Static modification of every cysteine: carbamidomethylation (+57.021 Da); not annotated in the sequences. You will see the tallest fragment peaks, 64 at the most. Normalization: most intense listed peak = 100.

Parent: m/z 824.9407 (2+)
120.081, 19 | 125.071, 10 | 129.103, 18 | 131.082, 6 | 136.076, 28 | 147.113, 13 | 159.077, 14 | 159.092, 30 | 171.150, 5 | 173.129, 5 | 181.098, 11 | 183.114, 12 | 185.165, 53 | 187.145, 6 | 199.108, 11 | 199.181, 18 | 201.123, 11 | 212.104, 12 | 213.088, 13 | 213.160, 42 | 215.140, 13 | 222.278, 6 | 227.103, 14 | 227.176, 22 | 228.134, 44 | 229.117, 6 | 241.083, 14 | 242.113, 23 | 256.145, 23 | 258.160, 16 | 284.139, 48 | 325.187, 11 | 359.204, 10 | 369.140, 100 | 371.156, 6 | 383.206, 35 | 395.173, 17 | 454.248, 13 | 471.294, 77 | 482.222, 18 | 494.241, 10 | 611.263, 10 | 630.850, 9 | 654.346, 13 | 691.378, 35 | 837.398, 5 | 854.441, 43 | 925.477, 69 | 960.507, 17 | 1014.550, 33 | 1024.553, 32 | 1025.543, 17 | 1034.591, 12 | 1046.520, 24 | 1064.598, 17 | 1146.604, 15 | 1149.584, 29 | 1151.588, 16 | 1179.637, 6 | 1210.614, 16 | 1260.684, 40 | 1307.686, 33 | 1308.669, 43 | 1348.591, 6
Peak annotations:
129.10	y1-18
136.08	immonium Y
147.11	y1
159.09	immonium W
185.17	a2
213.16	b2
325.19	internal-PNL
383.21	internal-PWV
454.25	internal-PWVA
471.29	y4
654.35	y11^2
691.38	y6
854.44	y7
925.48	y8
1024.55	y9
1210.61	y10
1307.69	y11
Peptide call: IVEPWVAYGYPNLK (99%)
Elemental formula: C81H117N17O20; Calculated monoisotopic mass: 1647.8661 Da; Precursor error: +0.5 ppm; Matched intensity: 40%; Cleavages seen: 9 of 13; Protein: 60S ribosomal protein L7 (SMACR_02108, A0A8S8ZG88); Residues: 134-147; Measured neutral mass: 1647.867 Da

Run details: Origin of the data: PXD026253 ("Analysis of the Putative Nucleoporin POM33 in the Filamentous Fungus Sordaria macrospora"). The sample was taken from Sordaria macrospora. The sample: material: mycelium; medium: biomalt maize medium (BMM), liquid; time: 3 days growth; extract: anti-TagRFP-T pulldown, in-gel tryptic digest. Proteins were digested with trypsin. Analysis was carried out on Q Exactive HF. The peak lists were processed by MaxQuant, which moves fragments of known charge to their 1+ m/z.